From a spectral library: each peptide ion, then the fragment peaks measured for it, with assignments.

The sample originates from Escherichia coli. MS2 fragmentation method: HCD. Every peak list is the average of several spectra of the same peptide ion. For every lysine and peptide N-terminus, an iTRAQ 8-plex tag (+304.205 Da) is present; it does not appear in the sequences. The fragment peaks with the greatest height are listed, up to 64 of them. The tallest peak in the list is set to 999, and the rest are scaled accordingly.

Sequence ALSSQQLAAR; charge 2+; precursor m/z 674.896
101.072 151 Imm-Q
110.072 227
139.087 131
141.094 147
141.103 129
143.100 165
143.110 77
145.101 173
145.111 120
147.109 201
149.117 138
157.098 101
158.082 76
158.094 106 y1-17
159.105 94
160.089 341
161.111 86
162.096 97
163.099 313
163.112 145
165.118 186
166.103 551
172.108 227
174.124 69
175.120 536 y1
176.116 73
185.084 178
190.119 123
201.184 585
203.185 185
205.191 190
219.194 391
221.196 132
223.202 119
229.131 78 y2-17
274.189 66
305.211 192 whole tag
317.196 65 y3
323.221 396
348.254 69 a1
351.234 85
376.249 575 b1
430.280 68 y4
438.246 80
451.319 100
479.790 102
480.292 198
486.781 121
489.336 130 b2
558.339 82 y5
575.297 70
576.372 76 b3
773.434 122 y7
860.463 269 y8
919.513 94 b6
973.548 365 y9
1044.584 999
1130.604 121
1200.673 114
1202.683 118
1204.691 142
1205.679 69
1206.693 161
1208.694 127
Chance of being right: 99%

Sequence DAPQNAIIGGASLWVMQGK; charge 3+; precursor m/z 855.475
101.072 85 Imm-Q
104.054 93 Imm-M
110.073 137
130.066 84
132.082 75
136.077 87
139.088 85
141.094 63
141.104 87
143.101 109
145.102 127
145.111 76
147.110 107
149.118 74
159.093 515 Imm-W
163.113 58
175.121 69
186.089 71 int. NA
201.185 319
203.185 100
205.192 107
219.195 310
221.196 73
223.203 94
228.136 110 int. IGG
255.111 109
258.162 104 int. WV-28
259.095 216
286.159 72 int. WV
297.158 55 int. APQ
300.174 66 int. LW
305.212 143 whole tag
323.221 78
340.165 96 int. PQN
358.699 55
368.196 88
415.721 311
418.297 82
420.241 270 b1
451.241 999
451.319 224 y1
452.233 64
491.279 432 b2
507.783 304
508.342 447 y2
547.343 74
564.326 138
592.837 77
619.377 132 y3-17
621.346 75
636.402 183 y3
716.391 147 b4
767.443 460 y4
830.435 161 b5
849.965 75
866.513 276 y5
873.476 55 a6
901.473 635 b6
915.520 62
1014.559 579 b7
1028.599 56
1052.593 212 y6
1127.647 205 b8
1381.756 94 b12-18
Chance of being right: 99%